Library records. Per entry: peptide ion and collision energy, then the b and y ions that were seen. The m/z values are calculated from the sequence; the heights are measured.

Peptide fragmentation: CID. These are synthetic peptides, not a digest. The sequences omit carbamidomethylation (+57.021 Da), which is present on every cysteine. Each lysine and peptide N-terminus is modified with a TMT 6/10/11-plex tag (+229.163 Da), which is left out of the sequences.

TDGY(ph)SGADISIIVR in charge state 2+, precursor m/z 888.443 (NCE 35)
274.187;2% <y2>
331.218;6% <b1>
387.271;9% <y3>
443.771;1% <y8²⁺>
446.245;44% <b2>
472.282;2% <y9²⁺>
500.355;7% <y4>
503.266;4% <b3>
515.798;1% <y10²⁺>
587.388;16% <y5>
665.824;1% <y12²⁺>
700.472;100% <y6>
723.337;2% <y13²⁺>
746.296;8% <b4>
815.499;17% <y7>
833.328;16% <b5>
943.557;8% <y9>
961.387;6% <b7>
1030.589;11% <y10>
1076.413;70% <b8>
1189.498;12% <b9>
1273.619;3% <y11>
1276.530;4% <b10>
1330.640;41% <y12>
1389.614;2% <b11>
1445.667;7% <y13>
1502.698;8% <b12>
1601.766;13% <b13>

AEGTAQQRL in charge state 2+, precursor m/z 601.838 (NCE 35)
272.664;8% <y4²⁺>
288.203;2% <y2>
301.207;18% <b1>
416.262;5% <y3>
430.250;47% <b2>
487.271;9% <b3>
536.291;100% <b8²⁺>
544.320;22% <y4>
615.357;10% <y5>
659.356;41% <b5>
716.405;6% <y6>
773.426;59% <y7>
787.415;49% <b6>
902.469;27% <y8>
915.473;22% <b7>

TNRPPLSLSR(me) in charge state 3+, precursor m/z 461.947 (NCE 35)
189.135;20% <y1>
195.129;1% <y3²⁺>
276.167;4% <y2>
295.187;1% <y5²⁺>
301.185;100% <b3²⁺>
331.218;20% <b1>
343.713;19% <y6²⁺>
349.711;4% <b4²⁺>
389.251;25% <y3>
392.240;74% <y7²⁺>
398.237;12% <b5²⁺>
445.261;30% <b2>
454.779;4% <b6²⁺>
470.290;2% <y8²⁺>
476.283;62% <y4>
498.295;16% <b7²⁺>
527.312;11% <y9²⁺>
554.837;28% <b8²⁺>
589.367;32% <y5>
598.353;79% <b9²⁺>
601.362;23% <b3>
686.420;31% <y6>
783.472;74% <y7>
1195.700;1% <b9>

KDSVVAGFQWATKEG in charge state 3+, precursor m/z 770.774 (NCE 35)
351.731;24% <b2²⁺>
395.247;12% <b3²⁺>
444.781;19% <b4²⁺>
460.756;1% <y6²⁺>
494.316;25% <b5²⁺>
524.785;2% <y7²⁺>
529.834;44% <b6²⁺>
558.345;41% <b7²⁺>
562.340;25% <y3>
587.428;6% <b1>
598.319;8% <y8²⁺>
626.830;4% <y9²⁺>
631.879;30% <b8²⁺>
662.348;8% <y10²⁺>
663.387;48% <y4>
695.908;100% <b9²⁺>
702.455;34% <b2>
711.883;6% <y11²⁺>
734.425;61% <y5>
761.417;24% <y12²⁺>
789.487;35% <b3>
824.467;44% <b11²⁺>
862.446;2% <y14²⁺>
874.990;14% <b12²⁺>
888.555;12% <b4>
920.504;45% <y6>
987.624;10% <b5>
1048.562;12% <y7>
1053.619;2% <b13²⁺>
1058.661;8% <b6>
1115.682;9% <b7>
1195.631;6% <y8>
1252.652;9% <y9>
1262.751;9% <b8>
1323.689;6% <y10>
1390.809;2% <b9>
1422.758;2% <y11>
1608.858;2% <y13>

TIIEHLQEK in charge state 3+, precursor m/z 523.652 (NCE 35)
317.192;2% <y3²⁺>
331.218;1% <b1>
373.734;5% <y4²⁺>
376.276;24% <y1>
412.247;100% <b5²⁺>
442.264;9% <y5²⁺>
444.302;5% <b2>
468.789;54% <b6²⁺>
505.318;50% <y2>
506.785;21% <y6²⁺>
532.819;23% <b7²⁺>
557.386;9% <b3>
597.340;18% <b8²⁺>
633.377;77% <y3>
686.429;52% <b4>
746.461;23% <y4>
823.488;21% <b5>
936.572;2% <b6>

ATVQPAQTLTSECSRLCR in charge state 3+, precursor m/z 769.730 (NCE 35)
301.207;10% <b1>
335.150;3% <y2>
402.255;17% <b2>
426.202;17% <y6²⁺>
448.234;10% <y3>
501.323;27% <b3>
534.240;3% <y8²⁺>
584.763;3% <y9²⁺>
629.382;100% <b4>
641.306;3% <y10²⁺>
691.367;3% <y5>
691.829;7% <y11²⁺>
726.435;7% <b5>
755.859;7% <y12²⁺>
791.377;7% <y13²⁺>
797.472;20% <b6>
839.904;53% <y14²⁺>
851.397;3% <y6>
903.933;17% <y15²⁺>
925.530;13% <b7>
930.478;17% <b15²⁺>
953.467;27% <y16²⁺>
987.020;7% <b16²⁺>
1003.991;63% <y17²⁺>
1026.578;7% <b8>
1067.035;33% <b17²⁺>
1067.472;37% <y8>
1382.651;3% <y11>
1456.785;3% <b12>